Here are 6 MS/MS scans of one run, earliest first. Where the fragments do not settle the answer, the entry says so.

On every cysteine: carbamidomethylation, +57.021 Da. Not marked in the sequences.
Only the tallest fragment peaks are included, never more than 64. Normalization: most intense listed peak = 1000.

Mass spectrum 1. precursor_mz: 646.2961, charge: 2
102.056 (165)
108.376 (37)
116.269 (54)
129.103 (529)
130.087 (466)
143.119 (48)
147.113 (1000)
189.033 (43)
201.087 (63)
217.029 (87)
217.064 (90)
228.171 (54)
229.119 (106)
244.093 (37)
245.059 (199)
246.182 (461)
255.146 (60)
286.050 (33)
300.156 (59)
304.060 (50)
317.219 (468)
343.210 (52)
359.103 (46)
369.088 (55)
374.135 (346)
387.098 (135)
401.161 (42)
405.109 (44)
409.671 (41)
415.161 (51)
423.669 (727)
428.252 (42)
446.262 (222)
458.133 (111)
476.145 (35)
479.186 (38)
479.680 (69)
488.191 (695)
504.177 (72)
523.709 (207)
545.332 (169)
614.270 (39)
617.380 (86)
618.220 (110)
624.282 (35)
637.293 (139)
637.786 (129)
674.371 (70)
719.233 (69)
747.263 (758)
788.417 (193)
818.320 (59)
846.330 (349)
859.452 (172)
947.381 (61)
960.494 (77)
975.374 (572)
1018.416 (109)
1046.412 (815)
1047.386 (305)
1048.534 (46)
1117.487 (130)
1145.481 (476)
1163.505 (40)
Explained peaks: y1 147.113; y2 246.182; y3 317.219; y4 446.262; y5 545.332; y6 674.371; y7 788.417; y8 859.452; y9 960.494; b2 245.059; b5 504.177; b6 618.220; b7 747.263; b8 846.330; b9 975.374; b10 1046.412; b11 1145.481; y1-H2O 129.103; y1-NH3 130.087; y2-H2O 228.171; y4-H2O 428.252; a2 217.064; a9 947.381; a10 1018.416; a11 1117.487; precursor-H2O^2 637.293; precursor-NH3^2 637.786; internal-EA 201.087; internal-EV 229.119; internal-NE 244.093; internal-VEA 300.156; Imm-E 102.056
Sequence: M[+15.9949]D[-18.0106]STANEVEAVK
Chance of being right: 0.85
Calculated mass: 1290.5762 Da
Explained intensity: 69%
Backbone bonds with an ion: 10 of 11
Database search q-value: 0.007
Taxon: Mus musculus

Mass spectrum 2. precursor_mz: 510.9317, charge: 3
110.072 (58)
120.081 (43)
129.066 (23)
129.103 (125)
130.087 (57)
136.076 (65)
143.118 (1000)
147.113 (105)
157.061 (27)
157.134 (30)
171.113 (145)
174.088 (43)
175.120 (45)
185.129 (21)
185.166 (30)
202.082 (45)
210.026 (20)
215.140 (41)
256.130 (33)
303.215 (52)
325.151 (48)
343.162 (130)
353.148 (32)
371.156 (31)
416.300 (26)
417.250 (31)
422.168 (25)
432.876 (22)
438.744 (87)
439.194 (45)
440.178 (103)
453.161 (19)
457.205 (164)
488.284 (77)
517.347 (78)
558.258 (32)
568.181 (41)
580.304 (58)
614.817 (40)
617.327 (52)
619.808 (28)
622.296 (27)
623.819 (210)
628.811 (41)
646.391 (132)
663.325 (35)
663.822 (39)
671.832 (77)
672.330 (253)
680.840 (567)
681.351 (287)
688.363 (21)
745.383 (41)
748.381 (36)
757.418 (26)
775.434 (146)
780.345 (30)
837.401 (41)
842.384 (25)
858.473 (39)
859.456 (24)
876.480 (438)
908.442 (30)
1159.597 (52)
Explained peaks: y1 147.113; y2 303.215; y3 416.300; y4 517.347; y5 646.391; y6 775.434; y7 876.480; y7^2 438.744; y8^2 488.284; y10 1159.597; y10^2 580.304; y11^2 623.819; y12^2 680.840; b2 171.113; y1-H2O 129.103; y1-NH3 130.087; y6-H2O 757.418; y7-H2O 858.473; y7-NH3 859.456; y11-H2O^2 614.817; y12-H2O^2 671.832; y12-NH3^2 672.330; a2 143.118; internal-NS-CO 174.088; internal-NS 202.082; internal-TL 215.140; internal-SD[-18.0106]SV 371.156
Sequence: GLNSD[-18.0106]SVTEETLRK
Chance of being right: 0.65
Next best: GLNSDS[-18.0106]VTEETLRK (0.25)
Taxon: Mus musculus

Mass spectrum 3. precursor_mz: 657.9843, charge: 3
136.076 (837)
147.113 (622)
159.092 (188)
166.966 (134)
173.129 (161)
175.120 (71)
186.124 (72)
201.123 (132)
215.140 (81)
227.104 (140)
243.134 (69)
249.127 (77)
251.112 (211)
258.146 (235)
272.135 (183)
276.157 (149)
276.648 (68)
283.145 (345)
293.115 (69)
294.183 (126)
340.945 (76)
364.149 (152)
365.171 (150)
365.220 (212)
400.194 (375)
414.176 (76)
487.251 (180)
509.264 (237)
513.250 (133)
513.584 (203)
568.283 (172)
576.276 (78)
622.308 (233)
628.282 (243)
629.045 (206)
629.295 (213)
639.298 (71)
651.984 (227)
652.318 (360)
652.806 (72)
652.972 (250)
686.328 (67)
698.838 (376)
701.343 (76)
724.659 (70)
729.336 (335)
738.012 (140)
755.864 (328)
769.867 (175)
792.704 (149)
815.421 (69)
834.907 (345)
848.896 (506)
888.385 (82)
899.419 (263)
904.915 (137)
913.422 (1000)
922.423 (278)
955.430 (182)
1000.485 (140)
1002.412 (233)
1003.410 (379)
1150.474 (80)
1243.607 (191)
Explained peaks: y1 147.113; y2 276.157; y4 576.276; y8^2 509.264; y10 1243.607; y10^2 622.308; b2 272.135; b3 400.194; b4^2 249.127; b5 628.282; b6 729.336; b6^2 365.171; b8 955.430; b12^2 698.838; b13^2 755.864; b14^2 848.896; b15^2 913.422; y2-H2O 258.146; y8-NH3 1000.485; y15-H2O^2 899.419; a6 701.343; precursor-H2O^3 651.984; internal-PE 227.104; Imm-W 159.092; precursor-H2O^3 isotope 652.318
Sequence: RN[+0.9840]QPMTPEAVRDNWEK
Chance of being right: 0.95
Next best: RNQ[+0.9840]PMTPEAVRDNWEK (0.05)
Calculated mass: 1970.9269 Da
Explained intensity: 51%
Backbone bonds with an ion: 10 of 15
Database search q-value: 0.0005
Taxon: Mus musculus

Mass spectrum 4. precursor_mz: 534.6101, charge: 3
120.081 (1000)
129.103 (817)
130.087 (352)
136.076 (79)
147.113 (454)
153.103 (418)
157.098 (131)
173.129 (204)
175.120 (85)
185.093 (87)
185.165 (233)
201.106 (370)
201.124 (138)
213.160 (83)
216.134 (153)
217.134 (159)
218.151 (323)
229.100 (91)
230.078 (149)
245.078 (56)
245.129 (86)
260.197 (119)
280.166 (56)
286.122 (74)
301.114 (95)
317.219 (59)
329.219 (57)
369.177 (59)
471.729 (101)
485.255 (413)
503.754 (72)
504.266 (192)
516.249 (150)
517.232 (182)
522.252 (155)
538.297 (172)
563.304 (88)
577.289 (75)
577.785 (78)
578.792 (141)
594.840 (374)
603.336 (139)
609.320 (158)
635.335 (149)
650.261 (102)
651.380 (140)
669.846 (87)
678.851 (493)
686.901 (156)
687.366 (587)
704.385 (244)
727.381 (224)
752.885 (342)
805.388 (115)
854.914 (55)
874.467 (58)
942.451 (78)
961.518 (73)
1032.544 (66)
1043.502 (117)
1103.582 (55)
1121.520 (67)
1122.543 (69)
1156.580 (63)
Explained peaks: y1 147.113; y2 218.151; y3 317.219; y7 805.388; y8 942.451; y8^2 471.729; y9 1043.502; y9^2 522.252; y10 1156.580; y10^2 578.792; y11^2 635.335; y12^2 678.851; y13^2 727.381; y13^3 485.255; b2 245.129; b10^2 577.289; y1-H2O 129.103; y1-NH3 130.087; y2-NH3 201.124; y12-H2O^2 669.846; a2 217.134; Imm-F 120.081
Sequence: FPSLLTHNENMVAK with an M+1 precursor
Chance of being right: 0.90
Calculated mass: 1599.8079 Da
Explained intensity: 47%
Backbone bonds with an ion: 11 of 13

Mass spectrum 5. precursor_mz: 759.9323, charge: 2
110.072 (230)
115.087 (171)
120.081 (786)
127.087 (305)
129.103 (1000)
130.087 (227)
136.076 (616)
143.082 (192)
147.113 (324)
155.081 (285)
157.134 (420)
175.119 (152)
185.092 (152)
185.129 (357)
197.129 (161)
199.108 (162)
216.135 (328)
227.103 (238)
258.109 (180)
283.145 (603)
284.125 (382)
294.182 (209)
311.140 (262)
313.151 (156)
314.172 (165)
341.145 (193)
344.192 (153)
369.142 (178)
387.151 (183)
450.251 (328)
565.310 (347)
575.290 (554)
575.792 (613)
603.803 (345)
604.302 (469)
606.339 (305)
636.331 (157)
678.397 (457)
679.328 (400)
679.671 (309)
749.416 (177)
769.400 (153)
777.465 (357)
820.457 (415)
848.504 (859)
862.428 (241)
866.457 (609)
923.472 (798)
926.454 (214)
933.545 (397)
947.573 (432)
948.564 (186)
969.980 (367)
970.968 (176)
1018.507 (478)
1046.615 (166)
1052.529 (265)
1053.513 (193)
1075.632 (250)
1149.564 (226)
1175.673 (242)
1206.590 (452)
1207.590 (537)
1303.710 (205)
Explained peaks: y1 147.113; y2 294.182; y5 636.331; y6 749.416; y7 820.457; y8 933.545; y9 1046.615; y10 1175.673; y11 1303.710; b2 216.135; b3 344.192; y1-H2O 129.103; y1-NH3 130.087; b2-NH3 199.108; Imm-F 120.081
Sequence: SKQEILAINQ[+0.9840]VFK
Chance of being right: 0.60
Next best: SKQEILAIN[+0.9840]QVFK (0.35)
Taxon: Mus musculus

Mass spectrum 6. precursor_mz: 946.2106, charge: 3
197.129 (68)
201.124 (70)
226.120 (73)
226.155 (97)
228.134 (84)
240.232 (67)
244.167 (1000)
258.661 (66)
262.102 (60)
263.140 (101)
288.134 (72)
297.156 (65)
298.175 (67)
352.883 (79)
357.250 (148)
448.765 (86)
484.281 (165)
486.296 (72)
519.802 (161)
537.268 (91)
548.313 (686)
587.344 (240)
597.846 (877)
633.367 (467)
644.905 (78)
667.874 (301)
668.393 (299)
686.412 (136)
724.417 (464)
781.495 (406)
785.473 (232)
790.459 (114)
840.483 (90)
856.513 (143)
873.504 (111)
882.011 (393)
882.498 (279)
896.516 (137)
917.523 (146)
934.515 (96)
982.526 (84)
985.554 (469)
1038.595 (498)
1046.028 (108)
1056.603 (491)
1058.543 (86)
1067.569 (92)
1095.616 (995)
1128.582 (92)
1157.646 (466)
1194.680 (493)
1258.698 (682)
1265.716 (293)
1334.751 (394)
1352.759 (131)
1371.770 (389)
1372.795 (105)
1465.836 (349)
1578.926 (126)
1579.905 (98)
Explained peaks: y2 244.167; y3 357.250; y4 486.296; y5 587.344; y6 686.412; y7 785.473; y8 856.513; y9 985.554; y10 1056.603; y11 1157.646; y12 1258.698; y13 1371.770; b4 484.281; b7 781.495; b8 896.516; b8^2 448.765; b10 1038.595; b10^2 519.802; b11 1095.616; b11^2 548.313; b12 1194.680; b12^2 597.846; b13 1265.716; b13^2 633.367; b14 1352.759; b15 1465.836; b16 1578.926; b17^2 840.483; y2-H2O 226.155; y6-H2O 668.393; b14-H2O 1334.751; b14-H2O^2 667.874; b15-H2O^2 724.417; b18-H2O^2 882.011; b18-NH3^2 882.498; b19-H2O^2 917.523; b20-NH3^2 982.526; internal-SL 201.124; internal-AGV 228.134
Sequence: [+27.9949]-VVRTALLDAAGVASLLTTAEAVVTEIPK
Chance of being right: 0.20
Next best: VVRT[+27.9949]ALLDAAGVASLLTTAEAVVTEIPK (0.15)

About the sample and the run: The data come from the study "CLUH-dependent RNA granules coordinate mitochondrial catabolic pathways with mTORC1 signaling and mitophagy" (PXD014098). The origin of the sample is Mus musculus. The sample: material: primary hepatocytes; genotype: liver-specific Cluh knockout. The proteins had been digested by trypsin. These are HCD spectra acquired on Q Exactive.